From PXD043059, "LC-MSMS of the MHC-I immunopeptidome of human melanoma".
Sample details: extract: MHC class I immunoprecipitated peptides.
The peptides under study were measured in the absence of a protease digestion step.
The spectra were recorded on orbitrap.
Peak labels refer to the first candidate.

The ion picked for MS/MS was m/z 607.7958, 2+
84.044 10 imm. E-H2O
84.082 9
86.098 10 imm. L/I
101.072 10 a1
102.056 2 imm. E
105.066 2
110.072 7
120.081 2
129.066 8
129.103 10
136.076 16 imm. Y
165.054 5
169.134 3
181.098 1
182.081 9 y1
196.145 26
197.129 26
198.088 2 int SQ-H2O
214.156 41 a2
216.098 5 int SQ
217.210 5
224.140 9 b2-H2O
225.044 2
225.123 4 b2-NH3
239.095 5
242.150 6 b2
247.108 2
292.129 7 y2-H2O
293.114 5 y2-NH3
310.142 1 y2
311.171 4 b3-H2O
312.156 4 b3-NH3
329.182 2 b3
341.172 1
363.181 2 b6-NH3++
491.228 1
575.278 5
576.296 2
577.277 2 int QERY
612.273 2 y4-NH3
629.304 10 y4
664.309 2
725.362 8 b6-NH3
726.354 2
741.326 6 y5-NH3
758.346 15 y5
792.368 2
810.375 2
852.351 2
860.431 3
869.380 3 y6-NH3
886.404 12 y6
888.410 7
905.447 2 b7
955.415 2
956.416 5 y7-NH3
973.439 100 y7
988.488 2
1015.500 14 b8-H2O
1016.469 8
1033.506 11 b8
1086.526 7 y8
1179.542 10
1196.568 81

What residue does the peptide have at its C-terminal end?
Y, that is, tyrosine.

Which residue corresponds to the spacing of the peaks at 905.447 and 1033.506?
Between the peaks lies a gap of 128.059, matching glutamine (Q), for which the residue mass is 128.059.

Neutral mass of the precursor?
1213.577 Da [(m/z − 1.00728) × 2].

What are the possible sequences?
1. QISQERYQY (prob. 99%)

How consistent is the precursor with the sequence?
Calculated m/z: 607.7937; error: +3.5 ppm.

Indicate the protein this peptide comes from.
Transmembrane protein 106B (TMEM106B, Q9NUM4), residues 242 to 250.